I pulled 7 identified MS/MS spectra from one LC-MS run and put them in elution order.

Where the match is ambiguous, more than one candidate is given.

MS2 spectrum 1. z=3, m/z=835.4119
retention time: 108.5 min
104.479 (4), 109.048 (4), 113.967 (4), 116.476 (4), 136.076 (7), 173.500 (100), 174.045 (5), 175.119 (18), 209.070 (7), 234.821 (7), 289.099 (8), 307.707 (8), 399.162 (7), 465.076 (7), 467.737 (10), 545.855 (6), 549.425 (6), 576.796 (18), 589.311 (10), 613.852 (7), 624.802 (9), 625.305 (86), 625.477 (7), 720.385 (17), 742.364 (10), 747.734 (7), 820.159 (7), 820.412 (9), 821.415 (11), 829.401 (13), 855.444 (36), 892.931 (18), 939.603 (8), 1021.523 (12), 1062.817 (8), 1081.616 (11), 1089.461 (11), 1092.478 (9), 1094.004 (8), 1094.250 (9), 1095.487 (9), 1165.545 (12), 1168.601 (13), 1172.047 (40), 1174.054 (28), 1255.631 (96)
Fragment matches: [(175.119, "y1"), (821.415, "y8"), (1021.523, "y10"), (1168.601, "y11"), (1255.631, "y12"), (892.931, "y16^2+"), (720.385, "b5"), (625.305, "b9^2+"), (742.364, "b11^2+"), (1165.545, "b20^2+"), (829.401, "precursor-H2O^3+")]
Match: [TMTpro]-GVSGDREEN[Deamidated]SFSLNSSISSAR
Match probability: 90%
Theoretical neutral mass: 2503.2111 Da
Taxon: Mus musculus

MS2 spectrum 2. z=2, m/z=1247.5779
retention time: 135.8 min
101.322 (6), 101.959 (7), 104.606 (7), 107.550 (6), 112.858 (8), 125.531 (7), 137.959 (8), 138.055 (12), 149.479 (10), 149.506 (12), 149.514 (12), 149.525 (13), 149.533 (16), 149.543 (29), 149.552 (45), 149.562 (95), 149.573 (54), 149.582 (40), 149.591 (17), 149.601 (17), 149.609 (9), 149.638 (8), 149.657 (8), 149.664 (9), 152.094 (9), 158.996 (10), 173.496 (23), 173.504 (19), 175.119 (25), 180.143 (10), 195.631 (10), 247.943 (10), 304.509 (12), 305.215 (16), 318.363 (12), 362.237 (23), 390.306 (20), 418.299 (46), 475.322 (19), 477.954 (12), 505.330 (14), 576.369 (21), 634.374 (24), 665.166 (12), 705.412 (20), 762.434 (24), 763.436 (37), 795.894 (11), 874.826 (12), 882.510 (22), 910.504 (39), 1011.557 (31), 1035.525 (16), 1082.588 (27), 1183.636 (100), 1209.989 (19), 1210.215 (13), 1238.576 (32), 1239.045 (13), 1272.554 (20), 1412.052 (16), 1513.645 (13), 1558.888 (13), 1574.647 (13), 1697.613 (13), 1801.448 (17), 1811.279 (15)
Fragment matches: [(175.119, "y1"), (1272.554, "y11"), (362.237, "b1"), (475.322, "b2"), (576.369, "b3"), (705.412, "b4"), (1035.525, "b7"), (305.215, "tag ion")]
Match: [TMTpro]-GLTESQDADQASESMFTSER isolated at M+1
Match probability: 85%
Lower-ranked matches: other (prob. 15%)
Theoretical neutral mass: 2492.1298 Da
Taxon: Mus musculus

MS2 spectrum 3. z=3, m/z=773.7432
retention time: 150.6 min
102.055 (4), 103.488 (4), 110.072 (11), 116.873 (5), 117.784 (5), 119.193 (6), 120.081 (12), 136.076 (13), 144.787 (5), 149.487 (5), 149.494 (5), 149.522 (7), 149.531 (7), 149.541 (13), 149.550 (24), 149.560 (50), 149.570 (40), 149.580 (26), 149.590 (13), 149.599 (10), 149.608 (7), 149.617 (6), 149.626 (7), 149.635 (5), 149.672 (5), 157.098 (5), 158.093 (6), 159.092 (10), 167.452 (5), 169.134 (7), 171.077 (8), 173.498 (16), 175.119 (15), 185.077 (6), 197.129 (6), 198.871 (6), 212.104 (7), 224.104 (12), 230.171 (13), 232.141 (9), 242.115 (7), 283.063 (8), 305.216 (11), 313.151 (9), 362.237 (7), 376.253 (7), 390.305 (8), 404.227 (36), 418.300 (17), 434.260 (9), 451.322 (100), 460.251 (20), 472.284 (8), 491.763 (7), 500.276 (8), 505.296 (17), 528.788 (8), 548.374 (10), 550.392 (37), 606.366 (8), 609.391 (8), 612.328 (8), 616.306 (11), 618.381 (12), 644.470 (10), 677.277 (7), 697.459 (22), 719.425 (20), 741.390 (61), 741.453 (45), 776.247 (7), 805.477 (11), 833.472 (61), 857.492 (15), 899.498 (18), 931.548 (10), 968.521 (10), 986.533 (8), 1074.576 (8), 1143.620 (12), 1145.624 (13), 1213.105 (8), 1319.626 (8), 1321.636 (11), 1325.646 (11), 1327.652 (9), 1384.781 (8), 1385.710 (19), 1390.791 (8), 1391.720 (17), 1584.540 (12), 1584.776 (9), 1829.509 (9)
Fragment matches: [(451.322, "y1"), (550.392, "y2"), (697.459, "y3"), (857.492, "y4"), (986.533, "y5"), (376.253, "b1"), (505.296, "b2"), (618.381, "b3"), (719.425, "b4"), (833.472, "b5"), (1074.576, "b8"), (1145.624, "b9"), (968.521, "y5-H2O"), (805.477, "a5"), (224.104, "int. PSG-H2O"), (242.115, "int. PSG"), (313.151, "int. TNP"), (102.055, "E immonium"), (120.081, "F immonium"), (305.216, "tag ion")]
Match: [TMTpro]-AQ[Deamidated]ITNPSGASTEC[Carbamidomethyl]FVK[TMTpro]
Match probability: 99%
Theoretical neutral mass: 2318.2073 Da
Taxon: Mus musculus

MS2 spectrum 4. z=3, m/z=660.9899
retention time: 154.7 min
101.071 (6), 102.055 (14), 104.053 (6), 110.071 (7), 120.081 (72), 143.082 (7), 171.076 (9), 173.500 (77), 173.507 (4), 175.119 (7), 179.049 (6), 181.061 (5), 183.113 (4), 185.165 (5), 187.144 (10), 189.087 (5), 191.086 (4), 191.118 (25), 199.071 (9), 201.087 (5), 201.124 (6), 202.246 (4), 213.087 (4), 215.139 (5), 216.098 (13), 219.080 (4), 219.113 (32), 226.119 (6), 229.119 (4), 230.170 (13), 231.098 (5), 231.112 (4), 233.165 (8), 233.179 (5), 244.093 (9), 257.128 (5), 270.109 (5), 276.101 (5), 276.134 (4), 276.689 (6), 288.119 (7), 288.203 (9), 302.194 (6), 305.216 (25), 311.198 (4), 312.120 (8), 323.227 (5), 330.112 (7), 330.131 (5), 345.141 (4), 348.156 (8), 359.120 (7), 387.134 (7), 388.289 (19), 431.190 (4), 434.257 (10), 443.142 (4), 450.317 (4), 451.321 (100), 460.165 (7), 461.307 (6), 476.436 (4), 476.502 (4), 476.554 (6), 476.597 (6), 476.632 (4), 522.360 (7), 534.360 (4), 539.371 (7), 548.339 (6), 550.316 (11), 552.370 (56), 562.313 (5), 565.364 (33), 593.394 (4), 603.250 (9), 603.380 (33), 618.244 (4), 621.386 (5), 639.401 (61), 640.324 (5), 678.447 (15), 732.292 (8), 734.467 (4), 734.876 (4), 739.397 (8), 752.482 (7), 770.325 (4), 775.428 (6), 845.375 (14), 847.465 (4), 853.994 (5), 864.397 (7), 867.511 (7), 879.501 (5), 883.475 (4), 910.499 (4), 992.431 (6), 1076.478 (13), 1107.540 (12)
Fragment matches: [(451.321, "y1"), (552.370, "y2"), (276.689, "y2^2+"), (639.401, "y3"), (752.482, "y4"), (867.511, "y5"), (434.257, "y5^2+"), (219.113, "b2"), (348.156, "b3"), (770.325, "b7"), (534.360, "y2-H2O"), (621.386, "y3-H2O"), (311.198, "y3-H2O^2+"), (734.467, "y4-H2O"), (191.118, "a2"), (270.109, "int. AES-H2O"), (276.101, "int. SMG"), (288.119, "int. AES"), (345.141, "int. TNE"), (359.120, "int. NED"), (460.165, "int. TNED"), (102.055, "E immonium"), (104.053, "M immonium"), (120.081, "F immonium"), (305.216, "tag ion")]
Match: FAESMGFTNEDLSTK[TMTpro]
Match probability: 99%
Theoretical neutral mass: 1979.9471 Da
Taxon: Mus musculus

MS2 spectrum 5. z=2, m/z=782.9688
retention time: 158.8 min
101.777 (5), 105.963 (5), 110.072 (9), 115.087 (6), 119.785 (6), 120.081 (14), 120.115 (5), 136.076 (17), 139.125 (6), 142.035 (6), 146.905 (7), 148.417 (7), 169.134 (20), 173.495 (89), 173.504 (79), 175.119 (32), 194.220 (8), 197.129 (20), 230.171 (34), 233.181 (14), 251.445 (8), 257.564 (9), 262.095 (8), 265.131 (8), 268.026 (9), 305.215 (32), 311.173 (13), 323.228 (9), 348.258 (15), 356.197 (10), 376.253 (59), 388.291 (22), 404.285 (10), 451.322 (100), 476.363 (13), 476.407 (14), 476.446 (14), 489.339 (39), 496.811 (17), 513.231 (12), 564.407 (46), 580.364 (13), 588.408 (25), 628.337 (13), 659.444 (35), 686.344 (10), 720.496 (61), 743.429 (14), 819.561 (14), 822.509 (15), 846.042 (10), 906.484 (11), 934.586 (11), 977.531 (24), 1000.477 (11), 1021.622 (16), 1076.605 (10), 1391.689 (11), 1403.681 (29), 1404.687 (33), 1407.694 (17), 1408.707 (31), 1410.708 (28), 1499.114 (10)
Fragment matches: [(451.322, "y1"), (580.364, "y2"), (743.429, "y3"), (977.531, "y5"), (1076.605, "y6"), (376.253, "b1"), (489.339, "b2"), (588.408, "b3"), (659.444, "b4"), (822.509, "b5"), (348.258, "a1"), (136.076, "Y immonium"), (305.215, "tag ion")]
Match: [TMTpro]-ALVAYYQ[Deamidated]K[TMTpro]
Match probability: 99%
Theoretical neutral mass: 1563.9158 Da
Taxon: Mus musculus

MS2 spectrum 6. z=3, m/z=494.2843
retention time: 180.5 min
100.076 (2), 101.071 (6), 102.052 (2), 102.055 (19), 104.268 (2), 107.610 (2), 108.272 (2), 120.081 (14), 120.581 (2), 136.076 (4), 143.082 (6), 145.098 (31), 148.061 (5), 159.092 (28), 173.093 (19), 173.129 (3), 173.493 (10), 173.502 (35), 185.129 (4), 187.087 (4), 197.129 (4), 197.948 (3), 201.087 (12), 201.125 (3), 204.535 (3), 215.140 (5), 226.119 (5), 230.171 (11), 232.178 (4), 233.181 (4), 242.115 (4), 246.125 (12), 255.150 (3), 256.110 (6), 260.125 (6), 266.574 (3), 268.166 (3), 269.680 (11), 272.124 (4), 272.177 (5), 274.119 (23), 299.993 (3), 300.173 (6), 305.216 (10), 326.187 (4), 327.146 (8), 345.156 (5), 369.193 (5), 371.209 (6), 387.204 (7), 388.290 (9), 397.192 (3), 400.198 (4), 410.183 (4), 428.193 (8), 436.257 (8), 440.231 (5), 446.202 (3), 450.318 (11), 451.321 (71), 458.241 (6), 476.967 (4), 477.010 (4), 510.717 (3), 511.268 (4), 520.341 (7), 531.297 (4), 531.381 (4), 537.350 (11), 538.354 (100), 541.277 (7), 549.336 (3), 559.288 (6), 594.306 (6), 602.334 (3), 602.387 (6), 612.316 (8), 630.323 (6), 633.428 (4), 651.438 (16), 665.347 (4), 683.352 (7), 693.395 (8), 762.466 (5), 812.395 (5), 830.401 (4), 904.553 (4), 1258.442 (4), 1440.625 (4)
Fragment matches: [(451.321, "y1"), (538.354, "y2"), (269.680, "y2^2+"), (651.438, "y3"), (173.093, "b2"), (260.125, "b3"), (446.202, "b4"), (559.288, "b5"), (630.323, "b6"), (830.401, "b8"), (520.341, "y2-H2O"), (633.428, "y3-H2O"), (762.466, "y4-H2O"), (904.553, "y6-H2O"), (242.115, "b3-H2O"), (428.193, "b4-H2O"), (541.277, "b5-H2O"), (612.316, "b6-H2O"), (683.352, "b7-H2O"), (812.395, "b8-H2O"), (145.098, "a2"), (531.297, "a5"), (602.334, "a6"), (143.082, "int. AA"), (173.129, "int. LS-CO"), (185.129, "int. LA"), (201.087, "int. AE"), (201.125, "int. LS"), (246.125, "int. SW-CO"), (256.110, "int. SW-H2O"), (272.124, "int. AAE"), (272.177, "int. WL-CO"), (274.119, "int. SW"), (300.173, "int. WL"), (327.146, "int. ASW-H2O"), (345.156, "int. ASW"), (369.193, "int. SWL-H2O"), (371.209, "int. WLA"), (387.204, "int. SWL"), (458.241, "int. ASWL"), (102.055, "E immonium"), (159.092, "W immonium"), (305.216, "tag ion")]
Match: TASWLAAELSK[TMTpro]
Match probability: 99%
Theoretical neutral mass: 1479.8258 Da

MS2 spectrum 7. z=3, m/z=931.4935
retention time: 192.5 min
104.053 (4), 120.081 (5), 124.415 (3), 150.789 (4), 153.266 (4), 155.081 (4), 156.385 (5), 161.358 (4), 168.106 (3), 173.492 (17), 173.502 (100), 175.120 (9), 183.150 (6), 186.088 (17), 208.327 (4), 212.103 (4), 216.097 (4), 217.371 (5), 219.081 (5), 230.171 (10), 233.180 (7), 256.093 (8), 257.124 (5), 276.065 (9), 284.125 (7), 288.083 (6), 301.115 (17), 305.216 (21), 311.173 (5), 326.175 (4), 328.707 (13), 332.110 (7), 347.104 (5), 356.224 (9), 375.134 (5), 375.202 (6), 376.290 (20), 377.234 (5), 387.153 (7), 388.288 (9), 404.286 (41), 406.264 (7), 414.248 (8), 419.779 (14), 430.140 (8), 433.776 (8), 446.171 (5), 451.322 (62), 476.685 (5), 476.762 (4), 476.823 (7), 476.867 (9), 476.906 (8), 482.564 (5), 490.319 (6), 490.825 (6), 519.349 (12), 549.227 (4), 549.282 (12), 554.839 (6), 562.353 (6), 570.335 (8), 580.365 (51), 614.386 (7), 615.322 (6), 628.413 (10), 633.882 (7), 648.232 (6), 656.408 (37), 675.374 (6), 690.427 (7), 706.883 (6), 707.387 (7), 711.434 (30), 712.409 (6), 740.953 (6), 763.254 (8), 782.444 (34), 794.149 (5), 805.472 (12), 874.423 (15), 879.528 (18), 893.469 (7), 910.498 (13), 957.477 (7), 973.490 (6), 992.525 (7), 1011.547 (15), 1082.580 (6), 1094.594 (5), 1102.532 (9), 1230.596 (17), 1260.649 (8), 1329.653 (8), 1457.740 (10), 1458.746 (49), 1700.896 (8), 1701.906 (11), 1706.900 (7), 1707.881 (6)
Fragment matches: [(451.322, "y1"), (614.386, "y2"), (711.434, "y3"), (356.224, "y3^2+"), (879.528, "y5"), (406.264, "b1"), (519.349, "b2"), (656.408, "b3"), (328.707, "b3^2+"), (377.234, "b4^2+"), (433.776, "b5^2+"), (490.319, "b6^2+"), (554.839, "b7^2+"), (628.413, "a3"), (284.125, "int. DPA"), (446.171, "int. DGC[Carbamidomethyl]I"), (305.216, "tag ion"), (490.825, "b6^2+ isotope")]
Match: [TMTpro]-TLHPLLEDGC[Carbamidomethyl]IEDDPAPYK[TMTpro] isolated at M+1
Match probability: 99%
Theoretical neutral mass: 2790.4395 Da
Taxon: Mus musculus

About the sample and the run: Sample organism: Mus musculus. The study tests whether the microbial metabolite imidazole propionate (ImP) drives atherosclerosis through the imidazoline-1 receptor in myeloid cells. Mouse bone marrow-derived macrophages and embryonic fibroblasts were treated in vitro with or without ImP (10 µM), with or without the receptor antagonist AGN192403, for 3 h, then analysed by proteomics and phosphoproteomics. Protein cleavage by trypsin. Spectra were acquired by HCD fragmentation; the instrument was Orbitrap Fusion.